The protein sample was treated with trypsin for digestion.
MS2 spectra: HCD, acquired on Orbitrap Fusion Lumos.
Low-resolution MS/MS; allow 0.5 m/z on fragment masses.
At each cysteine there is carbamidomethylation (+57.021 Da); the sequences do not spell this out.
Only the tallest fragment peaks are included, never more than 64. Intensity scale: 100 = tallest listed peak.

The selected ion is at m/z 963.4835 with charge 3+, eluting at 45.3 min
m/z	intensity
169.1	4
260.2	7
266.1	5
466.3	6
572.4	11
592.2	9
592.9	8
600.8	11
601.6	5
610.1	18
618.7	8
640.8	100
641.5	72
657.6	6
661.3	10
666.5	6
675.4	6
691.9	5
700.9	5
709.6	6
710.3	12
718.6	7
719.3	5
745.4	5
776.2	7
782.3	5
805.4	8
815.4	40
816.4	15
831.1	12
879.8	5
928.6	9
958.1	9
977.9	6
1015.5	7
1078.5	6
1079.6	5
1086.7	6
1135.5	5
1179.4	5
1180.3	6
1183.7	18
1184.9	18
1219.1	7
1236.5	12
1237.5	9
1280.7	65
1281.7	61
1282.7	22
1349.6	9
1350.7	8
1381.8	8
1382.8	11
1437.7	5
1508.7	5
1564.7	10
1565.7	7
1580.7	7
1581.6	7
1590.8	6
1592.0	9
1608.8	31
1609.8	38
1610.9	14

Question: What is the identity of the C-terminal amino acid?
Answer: K (lysine).

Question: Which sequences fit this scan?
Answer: DQGFRGDGGSTTGLSATPPASLPGSLTNVK - 0.99

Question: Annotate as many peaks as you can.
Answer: 640.8: y13 2+ | 1280.7: y13 | 1281.7: y13 M+1 | 815.4: y8 | 1609.8: b17 M+1 | 1608.8: b17 | 1183.7: y12 | 816.4: y8 M+1 | 1236.5: b13 | 661.3: b6 or y6 | 928.6: y9 | 592.2: y12 2+ | 1237.5: b13 M+1 | 1349.6: b14 | 1350.7: b14 M+1 | 1381.8: y14 | 618.7: b13 2+ | 1015.5: y10 | 776.2: b7 | 1086.7: y11 | 675.4: b14 2+ | 1078.5: b11 | 1590.8: b17-H2O | 745.4: b16-H2O 2+ | 1179.4: b12 | 1079.6: b11 M+1

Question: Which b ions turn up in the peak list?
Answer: b7, b11, b12, b13, b14 and b17.

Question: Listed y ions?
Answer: y8, y9, y10, y11, y12, y13 and y14.

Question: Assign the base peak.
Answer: The identity of the m/z 640.8 peak is y13 2+: the last 13 residues (PPASLPGSLTNVK), charge 2+.

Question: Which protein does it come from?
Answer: Serine/threonine-protein kinase B-raf (BRAF, P15056, Homo sapiens), residues 385 to 414.